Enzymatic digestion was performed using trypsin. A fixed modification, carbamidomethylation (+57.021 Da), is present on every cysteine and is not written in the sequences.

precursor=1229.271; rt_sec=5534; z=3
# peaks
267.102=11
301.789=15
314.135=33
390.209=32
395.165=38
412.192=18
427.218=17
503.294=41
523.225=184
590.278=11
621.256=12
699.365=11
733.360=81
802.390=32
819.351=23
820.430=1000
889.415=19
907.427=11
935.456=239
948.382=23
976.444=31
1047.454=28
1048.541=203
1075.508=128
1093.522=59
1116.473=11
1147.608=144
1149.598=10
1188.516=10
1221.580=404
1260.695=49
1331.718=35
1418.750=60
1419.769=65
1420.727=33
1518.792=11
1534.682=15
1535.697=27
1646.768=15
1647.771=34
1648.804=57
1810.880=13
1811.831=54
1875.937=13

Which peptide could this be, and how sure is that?
[Acetyl]-SHQQPLSSSVQPTDIYGGDEVSALVLDPGYINTR (secure)

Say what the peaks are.
mz,ion
820.430,y7
1221.580,b11
935.456,y8
1048.541,y9
523.225,b4
1147.608,y10
1075.508,b10-H2O
733.360,b6
1418.750,y13
1093.522,b10
1648.804,b31^2
1260.695,y11
503.294,y4
395.165,b3
1331.718,y12
1647.771,b15
314.135,internal PTD
390.209,y3
802.390,b7-H2O
976.444,b9-H2O
889.415,b8-H2O
427.218,internal PTDI
1875.937,y18
1810.880,b16
590.278,internal PTDIY
907.427,b8

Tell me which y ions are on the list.
y3, y4, y7, y8, y9, y10, y11, y12, y13 and y18.

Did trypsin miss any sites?
Zero.

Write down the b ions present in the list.
b3, b4, b6, b8, b10, b11, b15, b16 and b31.

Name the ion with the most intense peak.
m/z 820.430 is y7: the last 7 residues (PGYINTR), charge 1+.